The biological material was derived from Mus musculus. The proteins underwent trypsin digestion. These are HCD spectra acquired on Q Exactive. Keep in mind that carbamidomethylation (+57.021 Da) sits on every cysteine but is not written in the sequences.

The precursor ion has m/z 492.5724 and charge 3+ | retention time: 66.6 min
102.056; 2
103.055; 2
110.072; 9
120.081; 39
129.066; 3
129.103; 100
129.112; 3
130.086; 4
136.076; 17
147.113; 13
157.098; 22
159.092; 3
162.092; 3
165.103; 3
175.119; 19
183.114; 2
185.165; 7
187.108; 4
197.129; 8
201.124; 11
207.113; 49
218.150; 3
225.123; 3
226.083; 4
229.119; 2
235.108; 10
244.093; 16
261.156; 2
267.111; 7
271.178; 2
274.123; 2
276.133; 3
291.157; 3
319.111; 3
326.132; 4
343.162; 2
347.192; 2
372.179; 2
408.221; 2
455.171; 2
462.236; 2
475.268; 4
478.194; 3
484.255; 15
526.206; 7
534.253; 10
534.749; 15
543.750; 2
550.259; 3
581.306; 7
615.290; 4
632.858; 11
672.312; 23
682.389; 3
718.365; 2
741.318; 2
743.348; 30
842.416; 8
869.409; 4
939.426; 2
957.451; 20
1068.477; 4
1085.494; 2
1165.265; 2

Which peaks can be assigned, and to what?
147.11: y(1)
218.15: y(2)
347.19: y(3)
484.26: y(4)
615.29: y(5)
672.31: y(6)
743.35: y(7)
372.18: y(7) 2+
842.42: y(8)
957.45: y(9)
1085.49: y(10)
157.10: b(2)
130.09: y(1)-NH3
201.12: y(2)-NH3
939.43: y(9)-H2O
1068.48: y(10)-NH3
534.25: y(10)-H2O 2+
534.75: y(10)-NH3 2+
129.10: a(2)
129.07: AG internal
187.11: VS internal
207.11: SF-CO internal
235.11: SF internal
244.09: QD internal
276.13: FQ internal
343.16: QDV internal
455.17: GMHE internal
462.24: VSFQ internal
478.19: SFQD internal
102.06: E immonium
110.07: H immonium
120.08: F immonium

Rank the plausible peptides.
GVSFQDVAGMHEAK
ID confidence: 99%

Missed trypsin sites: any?
Zero.

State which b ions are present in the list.
b2.